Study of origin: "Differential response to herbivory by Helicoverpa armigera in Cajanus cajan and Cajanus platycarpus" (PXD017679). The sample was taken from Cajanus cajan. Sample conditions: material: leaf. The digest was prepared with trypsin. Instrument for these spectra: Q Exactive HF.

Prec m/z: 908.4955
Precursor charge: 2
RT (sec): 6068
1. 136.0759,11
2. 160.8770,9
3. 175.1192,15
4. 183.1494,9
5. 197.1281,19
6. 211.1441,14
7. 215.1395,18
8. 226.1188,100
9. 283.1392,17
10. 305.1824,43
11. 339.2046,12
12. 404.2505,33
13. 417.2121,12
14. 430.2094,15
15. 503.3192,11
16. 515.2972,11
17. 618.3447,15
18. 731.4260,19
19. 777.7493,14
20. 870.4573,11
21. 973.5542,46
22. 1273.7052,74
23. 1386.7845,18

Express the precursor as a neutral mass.
From (m/z − 1.00728) × 2 we get 1814.976 Da.

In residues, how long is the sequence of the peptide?
A total of 17 residues.

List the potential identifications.
FGPQISNVLELDVVTGK - firm

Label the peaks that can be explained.
int. PQ 226.1188
int. GPQ 283.1392
y3 305.1824
int. PQI 339.2046
y4 404.2505
b4 430.2094
y5 503.3192
y6 618.3447
y7 731.4260
y9 973.5542
y12 1273.7052
y13 1386.7845